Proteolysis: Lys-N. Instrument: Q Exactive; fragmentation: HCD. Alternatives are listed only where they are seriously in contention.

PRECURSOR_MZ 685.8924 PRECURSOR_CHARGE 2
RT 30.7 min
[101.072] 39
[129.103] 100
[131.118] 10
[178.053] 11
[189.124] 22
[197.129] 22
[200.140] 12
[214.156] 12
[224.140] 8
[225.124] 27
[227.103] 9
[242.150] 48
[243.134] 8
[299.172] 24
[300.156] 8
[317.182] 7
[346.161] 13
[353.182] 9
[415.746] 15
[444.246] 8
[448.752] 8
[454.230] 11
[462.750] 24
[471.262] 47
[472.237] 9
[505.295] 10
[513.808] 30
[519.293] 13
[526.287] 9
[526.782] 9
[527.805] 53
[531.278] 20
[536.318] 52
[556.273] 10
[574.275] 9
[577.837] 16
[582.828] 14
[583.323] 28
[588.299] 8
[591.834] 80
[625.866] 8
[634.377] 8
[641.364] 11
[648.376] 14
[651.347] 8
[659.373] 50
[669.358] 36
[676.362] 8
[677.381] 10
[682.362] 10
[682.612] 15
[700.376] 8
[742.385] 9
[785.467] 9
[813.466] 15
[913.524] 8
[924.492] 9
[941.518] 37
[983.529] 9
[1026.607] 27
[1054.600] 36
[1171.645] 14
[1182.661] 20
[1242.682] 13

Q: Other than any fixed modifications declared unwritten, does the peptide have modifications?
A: Modifications to report: none.

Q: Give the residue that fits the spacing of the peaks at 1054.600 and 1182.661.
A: Taking the difference yields 128.061, in agreement with glutamine (Q), residue mass 128.059.

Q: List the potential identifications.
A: KASQRELQLQLG - confident, 99%

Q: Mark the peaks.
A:
mz,ion
101.072,imm Q
189.124,y2
200.140,b2
299.172,y3-18
300.156,y3-17
317.182,y3
462.750,b8-17^2+
471.262,b8^2+
519.293,b9-17^2+
527.805,b9^2+
582.828,b10-18^2+
583.323,b10-17^2+
591.834,b10^2+
648.376,b11^2+
677.381,precursor-17^2+
682.362,b6-18
700.376,b6
785.467,a7
813.466,b7
913.524,a8
924.492,b8-17
941.518,b8
1026.607,a9
1054.600,b9
1171.645,y10
1182.661,b10
1242.682,y11

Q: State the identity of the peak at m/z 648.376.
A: m/z 648.376 corresponds to b11^2+, i.e. the first 11 residues (KASQRELQLQL), charge 2+.

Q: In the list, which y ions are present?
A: y2, y3, y10 and y11.

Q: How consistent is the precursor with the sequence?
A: Using the theoretical m/z of 685.8912, one obtains an error of +1.8 ppm.